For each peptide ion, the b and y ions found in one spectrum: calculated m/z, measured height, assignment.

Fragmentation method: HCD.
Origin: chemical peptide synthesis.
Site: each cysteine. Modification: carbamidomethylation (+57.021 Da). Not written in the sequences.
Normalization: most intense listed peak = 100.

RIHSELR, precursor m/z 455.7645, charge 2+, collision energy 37
175.12	81	y1
247.65	7	b4++
270.19	7	b2
288.20	100	y2
312.17	22	b5++
321.17	19	y5++
368.71	3	b6++
377.71	2	y6++
407.25	14	b3
417.25	4	y3
494.28	8	b4
504.28	23	y4
623.33	74	b5
641.34	43	y5
736.41	15	b6
754.42	31	y6

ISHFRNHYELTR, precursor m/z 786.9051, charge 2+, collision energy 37
175.12	100	y1
276.17	33	y2
338.18	46	b3
389.25	59	y3
446.73	33	b7++
518.29	19	y4
528.26	28	b8++
592.78	75	b9++
649.33	16	b10++
681.36	21	y5
686.85	20	y10++
730.36	16	y11++
818.42	46	y6
892.45	34	b7
932.46	54	y7
1055.52	16	b8
1184.56	27	b9

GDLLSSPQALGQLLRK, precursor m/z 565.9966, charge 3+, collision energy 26
147.11	1	y1
173.06	2	b2
286.14	19	b3
303.21	1	y2
399.22	3	b4
416.30	1	y3
486.26	1	b5
513.82	1	y9++
529.38	1	y4
562.35	24	y10++
605.87	17	y11++
649.38	100	y12++
657.44	1	y5
705.92	49	y13++
714.46	5	y6
762.47	7	y14++
827.55	2	y7
898.58	2	y8
1026.64	1	y9
1123.69	1	y10

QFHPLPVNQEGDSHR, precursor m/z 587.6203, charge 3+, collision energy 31
175.12	21	y1
312.17	11	b5++
360.70	8	b6++
399.21	41	y3
413.19	26	b3
471.70	7	y8++
514.24	12	y4
569.77	26	y10++
571.26	100	y5
623.33	41	b5
700.30	45	y6
819.45	24	b7
828.36	18	y7
933.49	11	b8
942.40	25	y8
1138.52	8	y10

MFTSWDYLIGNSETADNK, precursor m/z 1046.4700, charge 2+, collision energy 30
147.11	2	y1
261.16	22	y2
279.12	29	b2
376.18	18	y3
380.16	17	b3
447.22	18	y4
467.20	1	b4
548.27	26	y5
653.28	2	b5
677.31	9	y6
720.34	2	y13++
764.34	19	y7
768.30	6	b6
878.39	16	y8
931.37	4	b7
935.41	100	y9
1044.45	2	b8
1048.49	49	y10
1161.57	26	y11
1324.64	14	y12
1439.66	14	y13
1625.74	5	y14

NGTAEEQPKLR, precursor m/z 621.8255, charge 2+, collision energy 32
172.07	20	b2
175.12	27	y1
273.12	21	b3
288.20	10	y2
344.16	2	b4
385.73	3	y6++
416.30	3	y3
450.25	10	y7++
473.20	3	b5
485.77	25	y8++
513.35	79	y4
536.29	26	y9++
564.80	27	y10++
602.24	2	b6
641.41	44	y5
770.45	58	y6
899.49	66	y7
970.53	100	y8
1071.58	15	y9